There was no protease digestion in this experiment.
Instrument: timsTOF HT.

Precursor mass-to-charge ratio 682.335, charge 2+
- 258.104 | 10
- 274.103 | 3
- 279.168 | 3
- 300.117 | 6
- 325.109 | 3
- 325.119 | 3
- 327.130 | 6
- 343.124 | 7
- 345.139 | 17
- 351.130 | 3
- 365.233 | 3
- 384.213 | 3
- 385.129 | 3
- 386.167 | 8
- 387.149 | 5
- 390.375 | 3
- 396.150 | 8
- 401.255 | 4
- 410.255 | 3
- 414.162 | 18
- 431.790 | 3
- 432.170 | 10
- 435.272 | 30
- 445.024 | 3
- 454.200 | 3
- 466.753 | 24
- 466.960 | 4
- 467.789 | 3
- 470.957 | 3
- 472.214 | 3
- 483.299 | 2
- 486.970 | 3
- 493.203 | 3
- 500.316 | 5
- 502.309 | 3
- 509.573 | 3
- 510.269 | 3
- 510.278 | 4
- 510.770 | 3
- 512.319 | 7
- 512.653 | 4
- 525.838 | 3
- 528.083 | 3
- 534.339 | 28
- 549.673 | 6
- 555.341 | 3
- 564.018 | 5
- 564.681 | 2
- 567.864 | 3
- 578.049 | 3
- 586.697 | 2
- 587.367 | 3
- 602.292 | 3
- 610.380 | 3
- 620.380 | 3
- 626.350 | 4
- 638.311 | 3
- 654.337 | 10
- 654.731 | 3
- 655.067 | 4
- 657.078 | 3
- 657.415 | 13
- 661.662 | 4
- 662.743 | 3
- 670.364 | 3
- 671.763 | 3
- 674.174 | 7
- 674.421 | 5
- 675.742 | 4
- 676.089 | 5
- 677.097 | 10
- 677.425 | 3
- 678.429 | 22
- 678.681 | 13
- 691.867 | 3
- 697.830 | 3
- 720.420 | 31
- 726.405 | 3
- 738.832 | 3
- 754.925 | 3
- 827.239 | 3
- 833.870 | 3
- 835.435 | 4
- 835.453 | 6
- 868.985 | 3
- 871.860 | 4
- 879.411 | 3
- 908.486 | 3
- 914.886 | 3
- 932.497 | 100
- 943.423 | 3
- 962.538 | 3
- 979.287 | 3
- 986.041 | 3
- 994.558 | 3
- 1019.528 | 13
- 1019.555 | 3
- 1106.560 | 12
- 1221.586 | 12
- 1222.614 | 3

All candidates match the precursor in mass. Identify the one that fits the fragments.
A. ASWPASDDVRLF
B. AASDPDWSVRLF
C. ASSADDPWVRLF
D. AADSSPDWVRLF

AADSSPDWVRLF, listed as D. Ion matches (b and y): 5 for A, 7 for B, 7 for C and 14 for D.

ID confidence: 0.99
Peak labels:
m/z 932.497: y7
m/z 720.420: y5
m/z 435.272: y3
m/z 534.339: y4
m/z 466.753: y7 2+
m/z 414.162: b5-H2O
m/z 345.139: b4
m/z 1019.528: y8
m/z 1221.586: y10
m/z 1106.560: y9
m/z 432.170: b5
m/z 654.337: internal PDWVR
m/z 258.104: b3
m/z 327.130: b4-H2O
m/z 835.453: y6
m/z 300.117: internal SPD
m/z 387.149: internal DSSP
m/z 638.311: y11-NH3 2+
m/z 279.168: y2
m/z 510.770: y8 2+ iso1
m/z 602.292: y10-H2O 2+
m/z 274.103: internal ADS
m/z 510.269: y8 2+
m/z 555.341: internal WVRL